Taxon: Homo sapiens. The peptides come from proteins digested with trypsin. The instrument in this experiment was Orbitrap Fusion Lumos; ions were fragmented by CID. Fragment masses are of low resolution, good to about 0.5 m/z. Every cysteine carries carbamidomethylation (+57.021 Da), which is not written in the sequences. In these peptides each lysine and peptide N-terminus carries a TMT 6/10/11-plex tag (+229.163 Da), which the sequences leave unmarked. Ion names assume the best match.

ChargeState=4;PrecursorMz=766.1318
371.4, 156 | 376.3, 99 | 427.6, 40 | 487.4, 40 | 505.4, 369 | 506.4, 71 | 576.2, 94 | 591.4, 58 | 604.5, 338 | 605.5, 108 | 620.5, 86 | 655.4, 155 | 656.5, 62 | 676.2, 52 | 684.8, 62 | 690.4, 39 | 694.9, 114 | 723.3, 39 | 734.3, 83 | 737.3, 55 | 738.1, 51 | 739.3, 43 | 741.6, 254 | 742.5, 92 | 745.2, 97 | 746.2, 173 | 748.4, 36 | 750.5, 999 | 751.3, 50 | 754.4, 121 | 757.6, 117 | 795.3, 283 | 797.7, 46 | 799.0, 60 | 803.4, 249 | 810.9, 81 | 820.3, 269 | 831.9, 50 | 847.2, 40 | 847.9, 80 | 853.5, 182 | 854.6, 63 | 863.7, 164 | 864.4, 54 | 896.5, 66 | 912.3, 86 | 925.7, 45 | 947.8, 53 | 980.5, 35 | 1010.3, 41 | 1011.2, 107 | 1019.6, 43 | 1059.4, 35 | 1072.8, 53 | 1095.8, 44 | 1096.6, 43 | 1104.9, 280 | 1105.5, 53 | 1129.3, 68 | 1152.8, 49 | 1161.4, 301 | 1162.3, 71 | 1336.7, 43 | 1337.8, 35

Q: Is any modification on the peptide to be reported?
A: Yes; oxidation on M2.

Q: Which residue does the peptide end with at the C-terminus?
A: That is lysine (K).

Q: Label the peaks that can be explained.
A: y(2) at 505.4, y(3) at 604.5, b(19)++ at 1161.4, y(13)++ at 795.3, b(18)++ at 1104.9, b(20)+++ at 820.3, y(4) at 741.6, y(20)+++ at 803.4, b(21)+++ at 853.5, y(14)++ at 863.7, y(4)++ at 371.4, b(3) at 655.4, b(4) at 754.4, y(12)-H2O++ or b(11)-NH3++ at 757.6, y(17)+++ at 694.9, y(3) 13C at 605.5, y(1) at 376.3, y(14)+++ at 576.2, y(4) 13C at 742.5, b(13)++ at 912.3, y(10)++ at 620.5, y(2) 13C at 506.4, b(3) 13C at 656.5, y(6) at 925.7, b(16)++ at 1019.6, b(9) at 1336.7, y(2)-H2O at 487.4, b(6) at 980.5, b(9) 13C at 1337.8

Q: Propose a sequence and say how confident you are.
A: YM[Oxidation]DVPENNQHGYEAGSVALHVEK (confidence 99%)

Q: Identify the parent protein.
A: Dipeptidyl peptidase 9 (DPP9, Q86TI2), residues 770 to 792.

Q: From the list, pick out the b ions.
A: b3, b4, b6, b9, b13, b16, b18, b19, b20 and b21.

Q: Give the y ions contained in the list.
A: y1, y2, y3, y4, y6, y10, y13, y14, y17 and y20.

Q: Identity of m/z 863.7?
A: At m/z 863.7 the ion is y(14)++, which denotes the last 14 residues (HGYEAGSVALHVEK), charge 2+.